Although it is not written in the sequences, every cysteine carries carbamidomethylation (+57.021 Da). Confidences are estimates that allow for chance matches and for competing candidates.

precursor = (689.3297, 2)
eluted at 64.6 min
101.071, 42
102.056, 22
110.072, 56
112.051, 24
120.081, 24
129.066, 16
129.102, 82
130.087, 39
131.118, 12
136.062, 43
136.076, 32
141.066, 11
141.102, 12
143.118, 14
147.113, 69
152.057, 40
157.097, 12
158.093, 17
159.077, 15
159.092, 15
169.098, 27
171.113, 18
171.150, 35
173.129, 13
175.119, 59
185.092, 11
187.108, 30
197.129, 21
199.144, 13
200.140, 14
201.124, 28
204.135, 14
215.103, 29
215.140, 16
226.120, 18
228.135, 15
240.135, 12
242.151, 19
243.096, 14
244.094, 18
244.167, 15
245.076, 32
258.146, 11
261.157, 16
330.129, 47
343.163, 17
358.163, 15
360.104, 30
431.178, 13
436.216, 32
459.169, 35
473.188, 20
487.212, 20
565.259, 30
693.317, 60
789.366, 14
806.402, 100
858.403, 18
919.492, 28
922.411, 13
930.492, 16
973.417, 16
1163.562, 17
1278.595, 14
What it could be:
1. VDDEILQESSSR, 0.99
Chemical formula: C55H92N16O25 | Theoretical neutral mass: 1376.6420 Da | Precursor error: +2.1 ppm | Cleavages seen: 8 of 11 | Protein: Pre-mRNA-splicing factor 18 (prp-18, O45431) | Taxon: Caenorhabditis elegans | Observed mass: 1376.645 Da | Stretches of unproven order: V1-D2
Fragment matches:
101.071, 42 <imm. Q>
102.056, 22 <imm. E>
110.072, 56 <unknown>
112.051, 24 <unknown>
120.081, 24 <unknown>
129.066, 16 <unknown>
129.102, 82 <unknown>
130.087, 39 <unknown>
131.118, 12 <unknown>
136.062, 43 <unknown>
136.076, 32 <unknown>
141.066, 11 <unknown>
141.102, 12 <unknown>
143.118, 14 <unknown>
147.113, 69 <unknown>
152.057, 40 <unknown>
157.097, 12 <unknown>
158.093, 17 <y1-NH3>
159.077, 15 <unknown>
159.092, 15 <unknown>
169.098, 27 <unknown>
171.113, 18 <unknown>
171.150, 35 <unknown>
173.129, 13 <unknown>
175.119, 59 <y1>
185.092, 11 <unknown>
187.108, 30 <a2>
197.129, 21 <unknown>
199.144, 13 <unknown>
200.140, 14 <unknown>
201.124, 28 <unknown>
204.135, 14 <unknown>
215.103, 29 <b2>
215.140, 16 <unknown>
226.120, 18 <unknown>
228.135, 15 <unknown>
240.135, 12 <unknown>
242.151, 19 <unknown>
243.096, 14 <unknown>
244.094, 18 <unknown>
244.167, 15 <unknown>
245.076, 32 <unknown>
258.146, 11 <unknown>
261.157, 16 <unknown>
330.129, 47 <b3>
343.163, 17 <unknown>
358.163, 15 <int DEI>
360.104, 30 <int DDE>
431.178, 13 <a4>
436.216, 32 <y4>
459.169, 35 <b4>
473.188, 20 <int DDEI>
487.212, 20 <unknown>
565.259, 30 <y5>
693.317, 60 <y6>
789.366, 14 <unknown>
806.402, 100 <y7>
858.403, 18 <unknown>
919.492, 28 <y8>
922.411, 13 <unknown>
930.492, 16 <unknown>
973.417, 16 <unknown>
1163.562, 17 <y10>
1278.595, 14 <unknown>

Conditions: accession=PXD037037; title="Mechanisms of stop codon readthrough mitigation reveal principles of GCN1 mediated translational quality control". The study's record names Caenorhabditis elegans and Homo sapiens. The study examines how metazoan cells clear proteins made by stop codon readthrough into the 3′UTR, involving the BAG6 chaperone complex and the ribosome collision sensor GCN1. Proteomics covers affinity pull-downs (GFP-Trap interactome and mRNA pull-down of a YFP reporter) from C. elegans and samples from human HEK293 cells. Enzyme used for proteolysis: trypsin. Setup: Q Exactive HF, HCD.